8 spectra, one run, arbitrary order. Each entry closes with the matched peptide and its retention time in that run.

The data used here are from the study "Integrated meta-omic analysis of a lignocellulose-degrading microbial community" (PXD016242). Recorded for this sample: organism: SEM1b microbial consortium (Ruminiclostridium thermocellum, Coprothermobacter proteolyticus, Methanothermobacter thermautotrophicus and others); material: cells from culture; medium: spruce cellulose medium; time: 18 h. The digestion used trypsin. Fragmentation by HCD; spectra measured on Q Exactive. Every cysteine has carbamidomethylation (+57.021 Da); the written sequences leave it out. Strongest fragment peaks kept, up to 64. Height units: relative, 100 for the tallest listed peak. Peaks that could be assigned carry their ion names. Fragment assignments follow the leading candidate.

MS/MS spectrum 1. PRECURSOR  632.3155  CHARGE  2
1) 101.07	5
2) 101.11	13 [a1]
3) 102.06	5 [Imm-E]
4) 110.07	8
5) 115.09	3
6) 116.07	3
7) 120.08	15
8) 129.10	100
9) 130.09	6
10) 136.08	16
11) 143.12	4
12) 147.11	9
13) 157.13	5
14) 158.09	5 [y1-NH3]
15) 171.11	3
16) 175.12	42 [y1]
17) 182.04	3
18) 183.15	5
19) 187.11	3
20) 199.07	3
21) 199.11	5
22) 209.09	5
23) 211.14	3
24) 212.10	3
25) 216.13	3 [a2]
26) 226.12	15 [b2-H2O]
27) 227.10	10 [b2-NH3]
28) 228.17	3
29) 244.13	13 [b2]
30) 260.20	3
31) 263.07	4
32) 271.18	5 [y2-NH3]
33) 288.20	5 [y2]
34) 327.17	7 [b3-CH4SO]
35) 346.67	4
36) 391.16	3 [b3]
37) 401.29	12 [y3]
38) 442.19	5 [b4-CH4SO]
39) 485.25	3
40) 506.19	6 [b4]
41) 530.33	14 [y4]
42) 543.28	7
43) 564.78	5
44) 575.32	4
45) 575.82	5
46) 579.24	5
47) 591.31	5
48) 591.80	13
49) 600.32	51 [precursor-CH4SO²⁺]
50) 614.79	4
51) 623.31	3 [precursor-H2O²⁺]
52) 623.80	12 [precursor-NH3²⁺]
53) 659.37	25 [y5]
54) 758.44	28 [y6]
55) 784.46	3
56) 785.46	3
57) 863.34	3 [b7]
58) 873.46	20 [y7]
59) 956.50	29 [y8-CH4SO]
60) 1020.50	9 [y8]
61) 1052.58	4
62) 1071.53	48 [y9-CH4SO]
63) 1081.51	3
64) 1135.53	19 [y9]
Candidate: KDM(ox)DVEELLR (99%)
RT: 15.5 min

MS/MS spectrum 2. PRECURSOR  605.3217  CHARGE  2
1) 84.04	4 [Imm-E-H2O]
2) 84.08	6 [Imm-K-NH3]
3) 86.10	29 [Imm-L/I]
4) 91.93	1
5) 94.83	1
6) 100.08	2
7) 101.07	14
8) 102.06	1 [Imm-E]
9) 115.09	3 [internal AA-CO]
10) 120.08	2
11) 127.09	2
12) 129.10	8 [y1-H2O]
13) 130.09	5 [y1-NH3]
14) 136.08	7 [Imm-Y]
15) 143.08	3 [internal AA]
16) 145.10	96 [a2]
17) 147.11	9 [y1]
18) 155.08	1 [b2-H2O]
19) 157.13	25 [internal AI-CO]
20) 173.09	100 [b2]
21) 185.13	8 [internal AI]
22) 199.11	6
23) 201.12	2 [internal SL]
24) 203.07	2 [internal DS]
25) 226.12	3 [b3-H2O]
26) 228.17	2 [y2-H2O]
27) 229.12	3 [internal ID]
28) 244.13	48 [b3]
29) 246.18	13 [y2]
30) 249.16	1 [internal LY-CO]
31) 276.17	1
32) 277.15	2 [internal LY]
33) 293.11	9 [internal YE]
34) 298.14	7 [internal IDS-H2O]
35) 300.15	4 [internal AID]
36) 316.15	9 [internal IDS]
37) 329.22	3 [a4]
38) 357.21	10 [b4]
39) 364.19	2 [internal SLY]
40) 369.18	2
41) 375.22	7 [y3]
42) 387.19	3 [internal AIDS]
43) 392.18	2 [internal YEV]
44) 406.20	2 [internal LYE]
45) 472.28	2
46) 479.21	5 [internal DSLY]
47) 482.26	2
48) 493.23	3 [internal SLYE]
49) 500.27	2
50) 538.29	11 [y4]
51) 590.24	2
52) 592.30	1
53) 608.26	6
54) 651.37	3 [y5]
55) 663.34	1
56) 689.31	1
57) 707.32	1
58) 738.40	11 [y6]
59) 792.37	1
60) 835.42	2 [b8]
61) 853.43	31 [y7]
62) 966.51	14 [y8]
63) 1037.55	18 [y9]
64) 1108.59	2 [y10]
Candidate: TAAIDSLYEVK (99%)
RT: 19.6 min

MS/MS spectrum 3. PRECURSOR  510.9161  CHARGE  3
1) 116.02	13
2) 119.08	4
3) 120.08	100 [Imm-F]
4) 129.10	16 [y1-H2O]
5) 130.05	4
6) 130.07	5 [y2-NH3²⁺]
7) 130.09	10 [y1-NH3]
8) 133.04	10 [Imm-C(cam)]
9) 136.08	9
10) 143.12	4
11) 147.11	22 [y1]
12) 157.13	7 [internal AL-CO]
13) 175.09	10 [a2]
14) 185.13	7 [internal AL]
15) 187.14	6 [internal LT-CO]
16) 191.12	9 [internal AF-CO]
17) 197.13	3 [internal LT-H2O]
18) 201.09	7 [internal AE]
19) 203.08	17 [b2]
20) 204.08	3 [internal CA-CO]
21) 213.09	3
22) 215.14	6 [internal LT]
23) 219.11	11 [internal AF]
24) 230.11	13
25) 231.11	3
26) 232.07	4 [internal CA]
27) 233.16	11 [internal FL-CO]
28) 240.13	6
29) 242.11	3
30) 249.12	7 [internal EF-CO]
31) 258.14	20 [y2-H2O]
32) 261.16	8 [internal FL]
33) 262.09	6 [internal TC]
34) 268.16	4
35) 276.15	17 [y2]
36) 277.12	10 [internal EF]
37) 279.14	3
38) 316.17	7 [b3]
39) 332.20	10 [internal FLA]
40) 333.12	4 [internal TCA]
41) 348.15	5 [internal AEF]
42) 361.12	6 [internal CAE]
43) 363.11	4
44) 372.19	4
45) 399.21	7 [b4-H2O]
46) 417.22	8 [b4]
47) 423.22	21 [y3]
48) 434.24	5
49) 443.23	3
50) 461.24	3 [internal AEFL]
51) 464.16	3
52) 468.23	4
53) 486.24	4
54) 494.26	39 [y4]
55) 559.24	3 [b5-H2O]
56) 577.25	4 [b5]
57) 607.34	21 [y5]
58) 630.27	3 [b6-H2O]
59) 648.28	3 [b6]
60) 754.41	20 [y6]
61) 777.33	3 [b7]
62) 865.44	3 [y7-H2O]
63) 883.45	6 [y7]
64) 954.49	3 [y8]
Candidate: MALTCAEFLAFEK (99%)
RT: 36.1 min

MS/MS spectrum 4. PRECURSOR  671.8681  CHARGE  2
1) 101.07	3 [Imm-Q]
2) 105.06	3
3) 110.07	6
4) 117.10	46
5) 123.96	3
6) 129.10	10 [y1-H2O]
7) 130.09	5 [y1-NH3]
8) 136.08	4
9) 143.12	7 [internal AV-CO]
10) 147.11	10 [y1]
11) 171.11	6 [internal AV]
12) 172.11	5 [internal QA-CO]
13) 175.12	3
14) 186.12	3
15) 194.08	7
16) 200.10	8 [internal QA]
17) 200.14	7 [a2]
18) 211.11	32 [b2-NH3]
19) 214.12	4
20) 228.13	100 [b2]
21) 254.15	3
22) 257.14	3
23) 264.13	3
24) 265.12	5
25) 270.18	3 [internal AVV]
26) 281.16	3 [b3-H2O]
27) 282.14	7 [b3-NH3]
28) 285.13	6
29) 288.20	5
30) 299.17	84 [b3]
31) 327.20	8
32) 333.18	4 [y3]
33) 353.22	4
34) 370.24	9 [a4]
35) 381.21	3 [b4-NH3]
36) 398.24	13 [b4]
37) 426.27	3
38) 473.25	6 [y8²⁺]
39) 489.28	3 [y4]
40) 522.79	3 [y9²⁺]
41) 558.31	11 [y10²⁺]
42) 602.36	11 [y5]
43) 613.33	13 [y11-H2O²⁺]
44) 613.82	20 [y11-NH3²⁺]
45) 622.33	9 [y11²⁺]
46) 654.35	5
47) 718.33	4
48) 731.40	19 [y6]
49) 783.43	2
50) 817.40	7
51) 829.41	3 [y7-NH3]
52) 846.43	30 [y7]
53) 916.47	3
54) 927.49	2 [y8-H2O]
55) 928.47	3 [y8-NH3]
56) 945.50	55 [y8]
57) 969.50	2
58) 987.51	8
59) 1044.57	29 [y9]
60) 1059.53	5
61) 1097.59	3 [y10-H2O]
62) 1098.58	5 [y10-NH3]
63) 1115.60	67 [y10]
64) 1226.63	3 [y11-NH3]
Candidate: VQAVVDELRGEK (99%)
RT: 13.1 min

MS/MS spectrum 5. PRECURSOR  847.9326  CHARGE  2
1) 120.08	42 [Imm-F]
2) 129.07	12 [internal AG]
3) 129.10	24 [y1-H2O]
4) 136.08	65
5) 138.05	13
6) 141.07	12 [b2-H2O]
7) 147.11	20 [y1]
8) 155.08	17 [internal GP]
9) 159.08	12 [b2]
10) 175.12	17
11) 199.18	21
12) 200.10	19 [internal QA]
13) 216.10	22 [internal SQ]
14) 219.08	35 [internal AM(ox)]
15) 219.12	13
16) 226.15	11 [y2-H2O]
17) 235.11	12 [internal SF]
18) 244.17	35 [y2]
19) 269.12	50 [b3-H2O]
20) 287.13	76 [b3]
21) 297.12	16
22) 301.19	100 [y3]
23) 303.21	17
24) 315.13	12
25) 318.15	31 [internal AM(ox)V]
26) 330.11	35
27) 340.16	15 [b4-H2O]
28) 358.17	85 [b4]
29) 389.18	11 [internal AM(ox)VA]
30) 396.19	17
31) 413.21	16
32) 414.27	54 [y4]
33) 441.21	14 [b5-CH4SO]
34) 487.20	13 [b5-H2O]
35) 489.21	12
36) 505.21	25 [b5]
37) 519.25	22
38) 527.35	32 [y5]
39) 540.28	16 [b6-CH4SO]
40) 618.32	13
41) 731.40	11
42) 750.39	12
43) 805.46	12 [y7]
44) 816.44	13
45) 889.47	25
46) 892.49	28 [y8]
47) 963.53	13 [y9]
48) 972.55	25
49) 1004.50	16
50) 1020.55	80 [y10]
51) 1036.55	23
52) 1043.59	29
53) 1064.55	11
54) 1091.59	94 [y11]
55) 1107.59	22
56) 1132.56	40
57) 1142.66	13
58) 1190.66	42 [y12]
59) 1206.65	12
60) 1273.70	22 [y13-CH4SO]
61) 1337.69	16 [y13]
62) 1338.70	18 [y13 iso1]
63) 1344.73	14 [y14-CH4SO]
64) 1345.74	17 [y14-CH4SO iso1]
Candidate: ASQAM(ox)VAGASFMLLGPK (99%)
Probable co-eluting peptide: GIHSGLNAVSGAFSIGADGTLVSGAER, charge 3, m/z 848.43; its peaks: 175.12 (y1) | 519.25 (y5) | 618.32 (y6) | 731.40 (y7) | 750.39 (b8) | 889.47 (y9) | 1004.50 (y10) | 1064.55 (b12) | 1132.56 (y12)
RT: 30.3 min

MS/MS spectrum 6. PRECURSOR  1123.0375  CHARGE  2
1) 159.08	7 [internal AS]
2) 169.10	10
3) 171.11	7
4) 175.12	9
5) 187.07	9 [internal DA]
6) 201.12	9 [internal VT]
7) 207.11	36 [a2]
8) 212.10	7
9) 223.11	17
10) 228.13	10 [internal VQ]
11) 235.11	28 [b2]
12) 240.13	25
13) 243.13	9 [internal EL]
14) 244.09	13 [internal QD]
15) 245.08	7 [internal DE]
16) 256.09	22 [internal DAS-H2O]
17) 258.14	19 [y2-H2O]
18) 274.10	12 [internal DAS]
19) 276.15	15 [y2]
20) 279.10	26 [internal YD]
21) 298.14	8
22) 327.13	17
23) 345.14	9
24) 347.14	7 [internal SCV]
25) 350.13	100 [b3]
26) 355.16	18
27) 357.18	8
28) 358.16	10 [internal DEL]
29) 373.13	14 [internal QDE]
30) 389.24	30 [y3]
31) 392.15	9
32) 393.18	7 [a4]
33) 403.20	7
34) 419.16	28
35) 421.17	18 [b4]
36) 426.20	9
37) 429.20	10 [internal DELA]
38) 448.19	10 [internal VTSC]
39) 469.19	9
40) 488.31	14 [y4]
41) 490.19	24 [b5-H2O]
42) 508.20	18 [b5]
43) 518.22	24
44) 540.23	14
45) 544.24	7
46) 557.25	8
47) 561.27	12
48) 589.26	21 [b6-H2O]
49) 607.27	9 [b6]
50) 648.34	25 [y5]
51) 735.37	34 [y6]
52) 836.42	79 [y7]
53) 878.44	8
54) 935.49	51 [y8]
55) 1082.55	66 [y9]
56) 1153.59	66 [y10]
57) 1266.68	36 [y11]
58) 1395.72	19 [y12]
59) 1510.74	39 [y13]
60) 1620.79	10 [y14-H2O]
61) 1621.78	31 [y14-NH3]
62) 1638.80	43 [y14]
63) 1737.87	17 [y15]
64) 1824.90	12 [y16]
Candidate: AYDASVQDELAFVTSCVLEK (99%)
RT: 52.5 min

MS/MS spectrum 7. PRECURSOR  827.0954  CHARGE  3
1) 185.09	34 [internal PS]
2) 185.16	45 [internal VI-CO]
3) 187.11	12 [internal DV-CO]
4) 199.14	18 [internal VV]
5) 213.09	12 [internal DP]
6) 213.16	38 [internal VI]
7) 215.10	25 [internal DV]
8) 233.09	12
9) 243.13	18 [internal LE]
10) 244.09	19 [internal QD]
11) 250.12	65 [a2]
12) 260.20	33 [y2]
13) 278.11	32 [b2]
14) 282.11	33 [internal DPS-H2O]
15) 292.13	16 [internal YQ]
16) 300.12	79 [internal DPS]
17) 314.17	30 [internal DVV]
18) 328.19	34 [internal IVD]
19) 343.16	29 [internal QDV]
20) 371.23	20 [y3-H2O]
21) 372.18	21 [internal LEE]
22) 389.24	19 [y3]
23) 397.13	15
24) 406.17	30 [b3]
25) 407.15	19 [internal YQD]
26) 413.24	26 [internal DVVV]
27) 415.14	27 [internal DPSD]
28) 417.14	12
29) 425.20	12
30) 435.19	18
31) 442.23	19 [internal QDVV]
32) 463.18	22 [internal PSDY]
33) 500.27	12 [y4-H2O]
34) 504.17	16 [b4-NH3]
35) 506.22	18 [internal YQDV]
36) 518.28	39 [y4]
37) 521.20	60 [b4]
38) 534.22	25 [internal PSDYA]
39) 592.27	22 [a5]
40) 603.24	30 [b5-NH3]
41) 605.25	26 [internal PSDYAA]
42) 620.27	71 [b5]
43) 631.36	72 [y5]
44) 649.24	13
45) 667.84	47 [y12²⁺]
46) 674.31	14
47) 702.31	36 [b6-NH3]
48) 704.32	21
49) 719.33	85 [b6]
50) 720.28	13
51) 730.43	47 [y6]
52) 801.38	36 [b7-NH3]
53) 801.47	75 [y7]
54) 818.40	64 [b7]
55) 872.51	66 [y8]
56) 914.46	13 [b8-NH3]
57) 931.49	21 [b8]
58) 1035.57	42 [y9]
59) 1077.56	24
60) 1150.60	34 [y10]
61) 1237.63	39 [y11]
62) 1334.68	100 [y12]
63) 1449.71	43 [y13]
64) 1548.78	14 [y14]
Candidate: NYQDVVVIVDPSDYAAVLEELK (99%)
RT: 59.9 min

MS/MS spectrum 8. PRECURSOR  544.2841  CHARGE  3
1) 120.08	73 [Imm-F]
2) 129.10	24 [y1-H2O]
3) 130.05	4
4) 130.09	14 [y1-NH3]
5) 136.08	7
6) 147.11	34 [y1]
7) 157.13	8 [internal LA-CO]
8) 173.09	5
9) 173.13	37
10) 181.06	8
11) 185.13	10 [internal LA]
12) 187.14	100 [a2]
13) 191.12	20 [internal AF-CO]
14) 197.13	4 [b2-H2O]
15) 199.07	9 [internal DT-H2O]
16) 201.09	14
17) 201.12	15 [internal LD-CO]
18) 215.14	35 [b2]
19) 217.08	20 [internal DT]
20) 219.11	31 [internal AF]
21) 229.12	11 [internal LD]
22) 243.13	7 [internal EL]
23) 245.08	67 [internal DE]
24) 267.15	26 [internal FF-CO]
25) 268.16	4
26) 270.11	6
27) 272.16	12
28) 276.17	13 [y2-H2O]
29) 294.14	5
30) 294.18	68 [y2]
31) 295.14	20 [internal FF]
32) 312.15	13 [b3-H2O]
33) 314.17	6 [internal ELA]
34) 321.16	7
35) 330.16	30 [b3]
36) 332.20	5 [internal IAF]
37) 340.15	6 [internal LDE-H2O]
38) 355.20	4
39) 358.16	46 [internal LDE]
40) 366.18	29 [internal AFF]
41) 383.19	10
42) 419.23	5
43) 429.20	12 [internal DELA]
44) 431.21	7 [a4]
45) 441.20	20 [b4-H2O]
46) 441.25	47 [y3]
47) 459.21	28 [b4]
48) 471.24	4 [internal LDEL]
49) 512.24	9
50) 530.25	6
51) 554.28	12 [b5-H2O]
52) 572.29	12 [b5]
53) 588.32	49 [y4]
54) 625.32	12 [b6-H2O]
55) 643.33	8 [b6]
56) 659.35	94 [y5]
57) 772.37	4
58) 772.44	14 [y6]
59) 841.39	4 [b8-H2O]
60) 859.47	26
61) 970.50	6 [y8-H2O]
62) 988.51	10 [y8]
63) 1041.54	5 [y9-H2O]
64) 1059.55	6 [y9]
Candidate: TLDELADTIAFFFK (99%)
RT: 69.0 min